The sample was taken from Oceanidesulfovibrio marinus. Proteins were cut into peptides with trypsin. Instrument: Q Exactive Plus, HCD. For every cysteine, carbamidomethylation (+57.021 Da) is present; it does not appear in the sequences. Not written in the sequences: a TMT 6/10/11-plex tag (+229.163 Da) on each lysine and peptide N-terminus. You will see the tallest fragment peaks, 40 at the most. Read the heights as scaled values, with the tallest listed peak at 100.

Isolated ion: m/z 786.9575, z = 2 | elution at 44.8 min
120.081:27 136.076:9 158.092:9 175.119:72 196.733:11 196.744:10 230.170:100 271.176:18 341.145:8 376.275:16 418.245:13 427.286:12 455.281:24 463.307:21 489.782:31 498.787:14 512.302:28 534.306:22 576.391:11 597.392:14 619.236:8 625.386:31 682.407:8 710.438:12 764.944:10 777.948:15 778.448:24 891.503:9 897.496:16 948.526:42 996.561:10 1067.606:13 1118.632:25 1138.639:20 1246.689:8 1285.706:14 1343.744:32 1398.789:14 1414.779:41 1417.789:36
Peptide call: PQGIGGGTVAAFLR (confidence 99%)
PTMs: only the fixed ones; Explained intensity: 66%; Bond coverage: 11 of 13; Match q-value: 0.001; Order not shown by the fragments: G6-T8
Matched peaks:
- imm F, 120.081
- y1-17, 158.092
- y1, 175.119
- tag ion, 230.170
- y2-17, 271.176
- y3-17, 418.245
- a2, 427.286
- b2, 455.281
- b3, 512.302
- a4, 597.392
- b4, 625.386
- b5, 682.407
- parent-18^2+, 777.948
- parent-17^2+, 778.448
- y9, 891.503
- b8, 897.496
- y10, 948.526
- b9, 996.561
- b10, 1067.606
- y12, 1118.632
- b11, 1138.639
- y13, 1246.689
- b12, 1285.706
- b13, 1398.789